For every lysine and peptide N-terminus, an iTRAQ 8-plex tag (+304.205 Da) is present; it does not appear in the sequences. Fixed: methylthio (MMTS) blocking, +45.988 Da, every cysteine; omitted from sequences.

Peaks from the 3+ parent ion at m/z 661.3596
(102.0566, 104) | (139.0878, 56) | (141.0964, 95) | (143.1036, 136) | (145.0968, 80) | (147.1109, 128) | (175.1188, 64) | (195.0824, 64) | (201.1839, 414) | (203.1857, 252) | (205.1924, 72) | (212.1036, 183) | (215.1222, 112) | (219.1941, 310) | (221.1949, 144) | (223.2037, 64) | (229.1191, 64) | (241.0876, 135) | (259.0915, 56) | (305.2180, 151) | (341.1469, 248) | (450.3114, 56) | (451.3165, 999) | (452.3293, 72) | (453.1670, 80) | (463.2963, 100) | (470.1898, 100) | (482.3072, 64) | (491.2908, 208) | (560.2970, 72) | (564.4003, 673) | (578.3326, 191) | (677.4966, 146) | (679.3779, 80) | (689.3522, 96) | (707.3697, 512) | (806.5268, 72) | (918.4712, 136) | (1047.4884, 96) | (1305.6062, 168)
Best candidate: WSEPNEEELIK
Certainty: confident
Could also be: n/a
Modified residues: only the fixed ones
Formula: C75[13C]14H140N20[15N]2O28
Precursor mass error: -2.4 ppm
Explained intensity: 61%
Bonds covered: 9 of 10
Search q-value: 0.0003
Measured neutral mass: 1981.057 Da
Order not shown by the fragments: P4-N5
Matched peaks:
E immonium 102.0566
internal-PN 212.1036
internal-EE 259.0915
internal-EPN 341.1469
y1 451.3165
a1 463.2963
internal-EPNE 470.1898
b1 491.2908
y2 564.4003
b2 578.3326
y3 677.4966
a3 679.3779
b3-H2O 689.3522
b3 707.3697
y4 806.5268
b5 918.4712
b6 1047.4884
b8 1305.6062

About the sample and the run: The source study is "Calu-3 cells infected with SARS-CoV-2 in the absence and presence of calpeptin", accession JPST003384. The sample material stems from Homo sapiens. Experimental condition: strain: Calu-3; material: cells. Enzyme: trypsin. The instrument in this experiment was TripleTOF 5600.